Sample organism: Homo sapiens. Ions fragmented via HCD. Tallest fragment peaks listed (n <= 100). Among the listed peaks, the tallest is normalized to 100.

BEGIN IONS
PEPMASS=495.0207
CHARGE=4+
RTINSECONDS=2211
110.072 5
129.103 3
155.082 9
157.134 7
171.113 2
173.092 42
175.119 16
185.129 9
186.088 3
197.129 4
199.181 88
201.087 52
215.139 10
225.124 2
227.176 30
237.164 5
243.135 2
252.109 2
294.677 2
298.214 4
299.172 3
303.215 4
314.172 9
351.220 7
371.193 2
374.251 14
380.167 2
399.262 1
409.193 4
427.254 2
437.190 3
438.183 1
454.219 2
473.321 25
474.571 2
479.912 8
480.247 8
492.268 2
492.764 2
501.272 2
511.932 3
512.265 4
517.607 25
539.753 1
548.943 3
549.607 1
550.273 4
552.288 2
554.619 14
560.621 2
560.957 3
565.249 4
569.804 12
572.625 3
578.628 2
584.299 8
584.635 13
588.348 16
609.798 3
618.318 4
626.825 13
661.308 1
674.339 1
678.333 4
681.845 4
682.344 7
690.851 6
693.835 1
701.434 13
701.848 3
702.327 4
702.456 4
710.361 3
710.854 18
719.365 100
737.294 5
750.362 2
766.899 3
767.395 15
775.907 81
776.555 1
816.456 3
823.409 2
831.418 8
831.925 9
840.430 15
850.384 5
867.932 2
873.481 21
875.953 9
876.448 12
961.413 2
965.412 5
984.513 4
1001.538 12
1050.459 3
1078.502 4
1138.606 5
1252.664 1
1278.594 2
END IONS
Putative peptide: IIAEIGQNHQGDLDVAKR (near certain, 99%)
PTMs: none | Molecular formula: C84H141N27O28 | Mass error: +4.9 ppm | Bonds covered: 16 of 17 | Protein match: N-acetylneuraminate-9-phosphate synthase (NANS, Q9NR45) | Position in protein: 21-38 | Taxon: Homo sapiens | Residues the ladder does not order: none
Explained peaks: 175.119 y1; 303.215 y2; 374.251 y3; 473.321 y4; 237.164 y4^2+; 588.348 y5; 294.677 y5^2+; 701.434 y6; 351.220 y6^2+; 816.456 y7; 873.481 y8; 1001.538 y9; 501.272 y9^2+; 1138.606 y10; 569.804 y10^2+; 626.825 y11^2+; 690.851 y12^2+; 719.365 y13^2+; 479.912 y13^3+; 775.907 y14^2+; 517.607 y14^3+; 840.430 y15^2+; 560.621 y15^3+; 875.953 y16^2+; 584.299 y16^3+; 227.176 b2; 298.214 b3; 427.254 b4; 984.513 y9-NH3; 492.268 y9-H2O^2+; 492.764 y9-NH3^2+; 681.845 y12-H2O^2+; 682.344 y12-NH3^2+; 710.361 y13-H2O^2+; 710.854 y13-NH3^2+; 766.899 y14-H2O^2+; 767.395 y14-NH3^2+; 831.418 y15-H2O^2+; 480.247 b9-NH3^2+; 199.181 a2; 399.262 a4; 157.134 IA-CO internal; 171.113 IG internal; 173.092 AE-CO internal; 185.129 IA internal; 186.088 GQ internal; 201.087 AE internal; 215.139 EI-CO internal; 225.124 EI-H2O internal; 243.135 EI internal; 252.109 NH internal; 299.172 IGQ internal; 314.172 IAE internal; 371.193 AEIG internal; 380.167 QNH internal; 437.190 GQNH internal; 110.072 imm H; 560.957 y15^3+ iso1; 584.635 y16^3+ iso1; 831.925 y15-H2O^2+ iso1; 876.448 y16^2+ iso1